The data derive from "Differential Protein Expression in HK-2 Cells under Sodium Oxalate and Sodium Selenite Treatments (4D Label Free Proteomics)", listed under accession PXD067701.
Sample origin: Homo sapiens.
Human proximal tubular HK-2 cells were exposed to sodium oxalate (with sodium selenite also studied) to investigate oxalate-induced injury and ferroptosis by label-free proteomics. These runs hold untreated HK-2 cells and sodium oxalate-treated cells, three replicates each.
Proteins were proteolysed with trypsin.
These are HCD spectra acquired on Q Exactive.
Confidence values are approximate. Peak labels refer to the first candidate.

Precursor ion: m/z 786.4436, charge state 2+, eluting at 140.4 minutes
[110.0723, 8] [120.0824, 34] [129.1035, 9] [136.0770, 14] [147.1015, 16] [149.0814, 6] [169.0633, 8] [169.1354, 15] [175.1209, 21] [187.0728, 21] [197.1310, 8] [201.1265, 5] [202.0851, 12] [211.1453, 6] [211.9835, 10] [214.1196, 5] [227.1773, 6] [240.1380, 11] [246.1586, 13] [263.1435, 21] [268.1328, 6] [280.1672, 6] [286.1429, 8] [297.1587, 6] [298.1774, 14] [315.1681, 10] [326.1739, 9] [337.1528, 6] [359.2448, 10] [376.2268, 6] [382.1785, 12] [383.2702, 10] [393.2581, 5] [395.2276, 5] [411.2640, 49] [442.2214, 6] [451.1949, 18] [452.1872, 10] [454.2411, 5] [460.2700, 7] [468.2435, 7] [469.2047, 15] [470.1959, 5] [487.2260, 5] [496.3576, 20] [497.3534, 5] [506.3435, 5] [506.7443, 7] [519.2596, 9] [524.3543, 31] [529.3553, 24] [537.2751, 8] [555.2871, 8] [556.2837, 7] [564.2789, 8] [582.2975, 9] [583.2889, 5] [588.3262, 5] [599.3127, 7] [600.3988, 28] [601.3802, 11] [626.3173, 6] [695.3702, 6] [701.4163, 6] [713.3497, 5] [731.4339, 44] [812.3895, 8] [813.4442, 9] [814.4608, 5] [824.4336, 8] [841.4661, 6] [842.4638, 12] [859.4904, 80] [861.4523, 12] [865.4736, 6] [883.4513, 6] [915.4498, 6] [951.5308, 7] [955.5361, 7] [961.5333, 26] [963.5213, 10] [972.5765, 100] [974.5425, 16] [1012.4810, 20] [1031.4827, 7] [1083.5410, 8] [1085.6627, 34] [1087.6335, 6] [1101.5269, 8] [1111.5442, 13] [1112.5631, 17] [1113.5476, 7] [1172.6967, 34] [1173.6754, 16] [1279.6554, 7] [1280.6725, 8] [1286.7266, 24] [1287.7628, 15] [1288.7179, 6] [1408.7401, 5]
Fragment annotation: 169.0633: b(2)-H2O | 175.1209: y(1) | 187.0728: b(2) | 246.1586: y(2) | 268.1328: b(3)-H2O | 286.1429: b(3) | 297.1587: NSL-H2O internal | 315.1681: NSL internal | 359.2448: y(3) | 382.1785: b(4)-H2O | 469.2047: b(5)-H2O | 470.1959: b(5)-NH3 | 529.3553: y(5) | 582.2975: b(6)-H2O | 731.4339: y(7) | 842.4638: y(8)-NH3 | 859.4904: y(8) | 972.5765: y(9) | 1085.6627: y(10) | 1172.6967: y(11)
First choice: EGVNSLLQMAGLLAR
Confidence in the match: 0.99
PTMs: none | Elemental formula: C67H118N20O21S | Calculated monoisotopic mass: 1570.8501 Da | Mass error: +14.3 ppm | Explained intensity: 36% | Cleavages seen: 11 of 14 | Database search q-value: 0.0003 | Source protein: Replication factor C subunit 2 (RFC2, P35250) | Location: 329-343 | Precursor neutral mass: 1570.873 Da | Termini: one end was not made by the enzyme